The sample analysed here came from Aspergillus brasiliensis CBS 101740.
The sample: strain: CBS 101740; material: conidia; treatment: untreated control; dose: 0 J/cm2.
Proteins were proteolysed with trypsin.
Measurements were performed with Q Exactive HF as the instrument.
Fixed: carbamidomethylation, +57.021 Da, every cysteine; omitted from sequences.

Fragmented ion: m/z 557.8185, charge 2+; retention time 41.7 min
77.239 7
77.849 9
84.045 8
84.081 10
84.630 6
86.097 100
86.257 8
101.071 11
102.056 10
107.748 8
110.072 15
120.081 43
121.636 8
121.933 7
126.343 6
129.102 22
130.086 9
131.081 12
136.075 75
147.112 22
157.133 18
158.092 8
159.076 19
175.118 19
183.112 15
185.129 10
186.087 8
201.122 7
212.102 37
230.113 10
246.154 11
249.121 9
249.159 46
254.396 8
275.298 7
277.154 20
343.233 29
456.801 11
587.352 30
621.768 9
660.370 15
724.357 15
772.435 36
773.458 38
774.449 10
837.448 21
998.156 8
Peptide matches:
* ASALGQPFPVK, 0.98
Modifications: none | Calculated mass: 1113.6182 Da | Precursor mass error: +3.8 ppm | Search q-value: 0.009 | Taxon: Aspergillus brasiliensis | Observed mass: 1113.622 Da
Peak annotations: 84.045 = Q-NH3 immonium; 84.081 = K-NH3 immonium; 86.097 = L/I immonium; 101.071 = Q immonium; 120.081 = F immonium; 129.102 = y1-H2O; 130.086 = y1-NH3; 131.081 = a2; 147.112 = y1; 157.133 = internal AL-CO; 158.092 = internal GQ-CO; 159.076 = b2; 185.129 = internal AL; 186.087 = internal GQ; 212.102 = b3-H2O; 230.113 = b3; 343.233 = y3; 587.352 = y5; 772.435 = y7